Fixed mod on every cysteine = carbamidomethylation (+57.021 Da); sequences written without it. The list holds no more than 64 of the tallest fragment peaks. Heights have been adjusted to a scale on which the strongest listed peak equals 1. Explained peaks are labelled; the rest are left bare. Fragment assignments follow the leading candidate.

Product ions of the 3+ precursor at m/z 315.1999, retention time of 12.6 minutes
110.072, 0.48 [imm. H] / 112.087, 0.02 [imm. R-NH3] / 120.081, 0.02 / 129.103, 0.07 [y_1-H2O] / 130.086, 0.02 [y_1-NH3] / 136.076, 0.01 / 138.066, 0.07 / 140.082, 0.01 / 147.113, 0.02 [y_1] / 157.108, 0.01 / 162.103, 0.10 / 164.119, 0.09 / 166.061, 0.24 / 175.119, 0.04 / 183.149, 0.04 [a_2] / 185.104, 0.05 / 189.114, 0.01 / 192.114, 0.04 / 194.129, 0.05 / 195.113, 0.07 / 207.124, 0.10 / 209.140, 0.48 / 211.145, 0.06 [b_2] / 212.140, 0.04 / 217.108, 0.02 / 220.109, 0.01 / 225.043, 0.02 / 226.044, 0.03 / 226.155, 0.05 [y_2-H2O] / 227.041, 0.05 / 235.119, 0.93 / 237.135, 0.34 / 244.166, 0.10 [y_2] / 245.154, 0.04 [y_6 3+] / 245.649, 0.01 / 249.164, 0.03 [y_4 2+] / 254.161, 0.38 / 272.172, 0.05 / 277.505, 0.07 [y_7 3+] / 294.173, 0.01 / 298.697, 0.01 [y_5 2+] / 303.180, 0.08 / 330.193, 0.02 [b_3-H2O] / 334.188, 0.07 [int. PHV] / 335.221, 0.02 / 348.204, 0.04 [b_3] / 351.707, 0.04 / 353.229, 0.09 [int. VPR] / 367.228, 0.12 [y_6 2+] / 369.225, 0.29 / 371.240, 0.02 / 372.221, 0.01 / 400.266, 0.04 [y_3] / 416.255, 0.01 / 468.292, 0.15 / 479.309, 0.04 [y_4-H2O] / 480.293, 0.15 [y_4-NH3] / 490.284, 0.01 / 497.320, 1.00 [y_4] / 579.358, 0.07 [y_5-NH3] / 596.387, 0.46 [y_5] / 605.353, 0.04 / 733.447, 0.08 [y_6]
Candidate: LPHVPRPK
How sure: 99%
Modifications: none
Chemical formula: C44H74N14O9
Calculated mass: 942.5763 Da
Mass error: +1.6 ppm
Share of listed intensity explained: 44%
Backbone bonds with an ion: 7 of 7
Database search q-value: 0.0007
Order taken from the database: none

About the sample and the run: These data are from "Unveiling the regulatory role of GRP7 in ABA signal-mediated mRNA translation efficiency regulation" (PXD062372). Origin (species): Arabidopsis thaliana. Sample conditions: material: seedlings, 3 days old; strain: Col-0; genotype: pACTIN2::FLAG-eL18y transgenic; extract: anti-FLAG immunoprecipitate; method: in-gel digest, nanoLC-MS/MS Q Exactive. Digest: trypsin. Fragmentation was carried out by HCD.